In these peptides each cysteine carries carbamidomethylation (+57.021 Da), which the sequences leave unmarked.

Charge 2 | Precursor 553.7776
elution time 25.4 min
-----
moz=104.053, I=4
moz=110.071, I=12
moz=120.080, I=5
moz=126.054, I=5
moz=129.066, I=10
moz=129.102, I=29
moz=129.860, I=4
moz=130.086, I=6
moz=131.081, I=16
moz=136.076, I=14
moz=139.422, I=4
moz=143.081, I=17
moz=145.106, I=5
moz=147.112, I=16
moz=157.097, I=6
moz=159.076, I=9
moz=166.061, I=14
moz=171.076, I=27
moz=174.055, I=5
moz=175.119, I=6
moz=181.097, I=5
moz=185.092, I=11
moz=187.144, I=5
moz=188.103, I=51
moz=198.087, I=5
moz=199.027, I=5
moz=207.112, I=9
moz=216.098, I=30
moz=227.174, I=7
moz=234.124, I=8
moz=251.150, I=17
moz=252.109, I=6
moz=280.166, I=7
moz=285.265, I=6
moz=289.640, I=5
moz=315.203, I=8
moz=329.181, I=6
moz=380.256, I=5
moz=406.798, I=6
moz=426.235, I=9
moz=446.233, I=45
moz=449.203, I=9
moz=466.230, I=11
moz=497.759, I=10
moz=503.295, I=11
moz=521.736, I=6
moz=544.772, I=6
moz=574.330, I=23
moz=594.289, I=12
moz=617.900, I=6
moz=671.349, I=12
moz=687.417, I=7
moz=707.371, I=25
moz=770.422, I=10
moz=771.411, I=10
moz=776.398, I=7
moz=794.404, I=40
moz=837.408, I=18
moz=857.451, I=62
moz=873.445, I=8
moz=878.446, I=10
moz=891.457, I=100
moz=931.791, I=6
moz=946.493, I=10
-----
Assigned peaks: 147.112 (y1 +K) | 466.230 (y3 +W[Trp->Kynurenin]E) | 594.289 (y4 +Q) | 707.371 (y5 +I) | 794.404 (y6 +S) | 891.457 (y7 +P) | 446.233 (y7(2+)) | 216.098 (b2 +NT) | 129.102 (y1-H2O) | 130.086 (y1-NH3) | 449.203 (y3-NH3) | 776.398 (y6-H2O) | 873.445 (y7-H2O) | 198.087 (b2-H2O) | 188.103 (a2) | 544.772 (prec-H2O(2+)) | 157.097 (int. PS-CO) | 185.092 (int. PS) | 329.181 (int. SIQ) | 426.235 (int. PSIQ)
Candidate: NTPSIQW[Trp->Kynurenin]EK, probable, 90%
Backbone bonds with an ion: 6 of 8 | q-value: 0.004 | Source protein: PgPepO oligopeptidase peptidase family M13 (Fjoh_0959, A5FLC8) | Precursor neutral mass: 1105.541 Da | Order taken from the database: N1-T2, W7-E8

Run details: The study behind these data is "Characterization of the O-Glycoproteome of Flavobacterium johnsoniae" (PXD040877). Sample: Flavobacterium johnsoniae UW101. Proteolysis was carried out with trypsin. MS used: Orbitrap Fusion Lumos.